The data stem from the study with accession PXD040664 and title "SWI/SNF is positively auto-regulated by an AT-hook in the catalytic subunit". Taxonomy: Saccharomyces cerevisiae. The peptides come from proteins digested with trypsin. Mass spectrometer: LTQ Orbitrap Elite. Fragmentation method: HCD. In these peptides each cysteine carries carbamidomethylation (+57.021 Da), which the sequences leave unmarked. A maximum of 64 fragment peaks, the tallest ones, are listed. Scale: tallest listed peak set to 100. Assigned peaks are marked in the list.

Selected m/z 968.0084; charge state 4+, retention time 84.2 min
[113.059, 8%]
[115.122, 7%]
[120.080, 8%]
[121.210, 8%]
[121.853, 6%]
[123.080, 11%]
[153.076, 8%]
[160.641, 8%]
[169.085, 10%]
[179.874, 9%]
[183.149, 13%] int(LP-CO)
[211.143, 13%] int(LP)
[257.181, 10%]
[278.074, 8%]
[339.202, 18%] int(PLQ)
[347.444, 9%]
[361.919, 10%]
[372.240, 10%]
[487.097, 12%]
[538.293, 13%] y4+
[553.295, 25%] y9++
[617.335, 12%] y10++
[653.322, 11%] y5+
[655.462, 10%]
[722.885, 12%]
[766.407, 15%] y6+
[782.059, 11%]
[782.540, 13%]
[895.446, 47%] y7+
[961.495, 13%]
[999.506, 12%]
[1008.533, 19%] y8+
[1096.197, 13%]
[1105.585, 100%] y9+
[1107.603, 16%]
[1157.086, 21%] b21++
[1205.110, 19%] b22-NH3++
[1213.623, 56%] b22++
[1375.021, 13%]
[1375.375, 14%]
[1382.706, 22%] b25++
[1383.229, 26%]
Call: ESSPDTM(+15.99)KLTDLLSLINSTHLLPLQPIEIDYTVR (90%)
Chemical formula: C171H282N42O57S
Precursor mass error: -3.5 ppm
Matched intensity: 58%
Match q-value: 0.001
From protein: Transcription regulatory protein SNF12 (SNF12, P53628)
Organism: Saccharomyces cerevisiae
Neutral mass: 3868.004 Da
Order not shown by the fragments: E1-L21, P23-L24, Y31-R34